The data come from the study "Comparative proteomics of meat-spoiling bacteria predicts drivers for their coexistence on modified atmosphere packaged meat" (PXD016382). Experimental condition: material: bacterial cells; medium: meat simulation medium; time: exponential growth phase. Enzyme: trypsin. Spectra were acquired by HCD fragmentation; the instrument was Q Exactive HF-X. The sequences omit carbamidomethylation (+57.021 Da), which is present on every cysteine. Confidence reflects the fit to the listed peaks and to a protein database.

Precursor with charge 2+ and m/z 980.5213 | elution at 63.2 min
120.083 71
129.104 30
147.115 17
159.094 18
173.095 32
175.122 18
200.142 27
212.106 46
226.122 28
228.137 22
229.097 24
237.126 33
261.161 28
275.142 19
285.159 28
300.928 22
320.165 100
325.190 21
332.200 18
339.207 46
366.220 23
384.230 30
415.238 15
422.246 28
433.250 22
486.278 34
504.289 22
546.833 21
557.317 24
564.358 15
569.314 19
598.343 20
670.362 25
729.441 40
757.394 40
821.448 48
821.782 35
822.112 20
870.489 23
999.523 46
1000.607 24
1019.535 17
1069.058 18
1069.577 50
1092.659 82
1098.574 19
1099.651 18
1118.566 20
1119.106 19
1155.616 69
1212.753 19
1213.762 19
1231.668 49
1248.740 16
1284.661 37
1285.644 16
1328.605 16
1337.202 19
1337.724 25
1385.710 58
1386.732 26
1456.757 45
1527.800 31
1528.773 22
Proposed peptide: TAFLAATEGVELSTFFQK (prob. 99%)
Modified residues: none | Error: +14.8 ppm | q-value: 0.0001 | Protein match: TIGR00266 family protein (RAK27_00865, A0AAW9K1D8) | Position in protein: 99-116 | Taxon: Carnobacterium maltaromaticum | Residues the ladder does not order: T1-A2, G9-V10, F16-Q17
Peaks accounted for: 147.115 -> y1 | 422.246 -> y3 | 569.314 -> y4 | 670.362 -> y5 | 757.394 -> y6 | 870.489 -> y7 | 999.523 -> y8 | 1155.616 -> y10 | 1284.661 -> y11 | 1385.710 -> y12 | 1456.757 -> y13 | 1527.800 -> y14 | 173.095 -> b2 | 320.165 -> b3 | 433.250 -> b4 | 504.289 -> b5 | 129.104 -> y1-18 | 415.238 -> b4-18 | 486.278 -> b5-18 | 557.317 -> b6-18 | 332.200 -> int(AFL) | 120.083 -> F immonium